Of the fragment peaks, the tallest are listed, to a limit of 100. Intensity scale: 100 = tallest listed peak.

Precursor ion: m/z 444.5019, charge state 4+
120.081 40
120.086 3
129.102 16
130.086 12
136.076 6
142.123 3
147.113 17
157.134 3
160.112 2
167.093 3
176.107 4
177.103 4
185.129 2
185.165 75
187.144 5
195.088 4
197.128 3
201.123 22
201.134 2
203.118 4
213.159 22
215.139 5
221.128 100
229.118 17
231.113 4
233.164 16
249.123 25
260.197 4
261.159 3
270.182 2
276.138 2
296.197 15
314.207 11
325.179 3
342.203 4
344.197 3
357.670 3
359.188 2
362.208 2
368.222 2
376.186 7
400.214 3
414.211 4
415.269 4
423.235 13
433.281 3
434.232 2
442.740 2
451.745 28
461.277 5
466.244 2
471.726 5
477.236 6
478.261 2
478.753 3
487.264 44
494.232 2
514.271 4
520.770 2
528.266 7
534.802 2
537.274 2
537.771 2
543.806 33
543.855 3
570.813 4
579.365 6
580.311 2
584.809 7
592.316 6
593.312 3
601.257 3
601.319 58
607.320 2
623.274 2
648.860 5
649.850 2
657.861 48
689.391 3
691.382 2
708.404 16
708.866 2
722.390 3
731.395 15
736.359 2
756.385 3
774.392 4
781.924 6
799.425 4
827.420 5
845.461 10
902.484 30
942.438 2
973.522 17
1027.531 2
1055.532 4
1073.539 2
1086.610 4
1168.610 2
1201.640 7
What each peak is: 147.113 -> y1 +K | 260.197 -> y2 +L | 579.365 -> y4 +RY | 708.404 -> y5 +E | 845.461 -> y6 +H | 423.235 -> y6++ | 902.484 -> y7 +G | 451.745 -> y7++ | 973.522 -> y8 +A | 487.264 -> y8++ | 325.179 -> y8+++ | 1086.610 -> y9 +L | 543.806 -> y9++ | 1201.640 -> y10 +D | 601.319 -> y10++ | 657.861 -> y11++ +I | 731.395 -> y12++ +F | 781.924 -> y13++ +T | 213.159 -> b2 +VI | 314.207 -> b3 +T | 461.277 -> b4 +F | 689.391 -> b6 +ID | 129.102 -> y1-H2O | 130.086 -> y1-NH3 | 691.382 -> y5-NH3 | 442.740 -> y7-H2O++ | 478.261 -> y8-H2O++ | 478.753 -> y8-NH3++ | 534.802 -> y9-H2O++ | 592.316 -> y10-H2O++ | 648.860 -> y11-H2O++ | 722.390 -> y12-H2O++ | 296.197 -> b3-H2O | 185.165 -> a2 | 433.281 -> a4 | 157.134 -> int. LA-CO | 167.093 -> int. GH-CO | 185.129 -> int. LA | 187.144 -> int. IT-CO | 195.088 -> int. GH | 197.128 -> int. IT-H2O | 201.123 -> int. ID-CO | 215.139 -> int. IT | 221.128 -> int. TF-CO | 229.118 -> int. ID | 231.113 -> int. TF-H2O | 233.164 -> int. FI-CO | 249.123 -> int. TF | 261.159 -> int. FI | 342.203 -> int. IDL | 344.197 -> int. ITF-H2O | 362.208 -> int. ITF | 376.186 -> int. FID | 477.236 -> int. TFID | 120.081 -> immonium F | 136.076 -> immonium Y
Best candidate: VITFIDLAGHERYLK
Confidence in the match: very strong, 99%
Other candidates: -
PTMs: none
Calculated mass: 1773.9778 Da
Mass error: +0.4 ppm
Backbone bonds with an ion: 12 of 14
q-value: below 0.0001
Protein match: GTP-binding protein 1 (LOC113504522, A0A7E5WPH0)
Position in protein: 212-226
Order not shown by the fragments: V1-I2, R12-Y13

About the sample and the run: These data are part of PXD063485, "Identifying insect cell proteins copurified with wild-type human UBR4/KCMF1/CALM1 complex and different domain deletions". Sample species: Trichoplusia ni. Protein digestion was performed with trypsin. Tandem mass spectra were obtained on Orbitrap Exploris 480 by means of HCD fragmentation.